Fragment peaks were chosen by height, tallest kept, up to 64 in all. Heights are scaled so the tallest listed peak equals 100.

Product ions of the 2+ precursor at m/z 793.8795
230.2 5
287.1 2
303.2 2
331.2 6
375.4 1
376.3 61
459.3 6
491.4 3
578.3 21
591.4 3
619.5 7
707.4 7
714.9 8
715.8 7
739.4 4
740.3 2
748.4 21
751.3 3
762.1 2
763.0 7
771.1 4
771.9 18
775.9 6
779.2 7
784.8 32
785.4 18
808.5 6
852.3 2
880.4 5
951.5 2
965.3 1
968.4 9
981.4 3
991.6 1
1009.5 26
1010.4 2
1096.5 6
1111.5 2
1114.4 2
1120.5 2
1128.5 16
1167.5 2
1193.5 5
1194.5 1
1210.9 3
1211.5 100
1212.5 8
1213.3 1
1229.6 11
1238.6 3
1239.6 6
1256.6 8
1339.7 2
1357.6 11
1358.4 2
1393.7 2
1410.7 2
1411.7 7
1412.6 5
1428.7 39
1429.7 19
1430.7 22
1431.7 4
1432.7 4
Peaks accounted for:
303.2,a1
331.2,b1
376.3,y1
459.3,b2
491.4,y2
578.3,y3
591.4,a3
619.5,b3
707.4,y4
751.3,a4
779.2,b4
784.8,precursor-H2O(2+)
808.5,y5
880.4,b5
951.5,y6-NH3
968.4,y6
981.4,a6
1009.5,b6
1010.4,b6 iso1
1096.5,b7
1111.5,y7-NH3
1128.5,y7
1193.5,b8-H2O
1211.5,b8
1212.5,b8 iso1
1238.6,y8-H2O
1239.6,y8-NH3
1256.6,y8
Suggested sequence: [TMT6plex]-TQC[Carbamidomethyl]C[Carbamidomethyl]TESDK[TMT6plex] 0.99
PTMs: a TMT 6/10/11-plex tag on the N-terminus, carbamidomethylation on C3, carbamidomethylation on C4 and a TMT 6/10/11-plex tag on K9
Molecular formula: C57[13C]8H109N15[15N]2O24S2
Theoretical neutral mass: 1585.7482 Da
Bonds covered: 8 of 8
From protein: Albumin (Alb, P02770)
Protein positions: 190-198
Species: Rattus norvegicus
Precursor neutral mass: 1585.744 Da
Order taken from the database: none

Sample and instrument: The sample was taken from Rattus norvegicus. Digestion was done with trypsin. The instrument in this experiment was Orbitrap Fusion Lumos; ions were fragmented by CID. Fragments were measured at unit resolution, so match them within 0.5 m/z.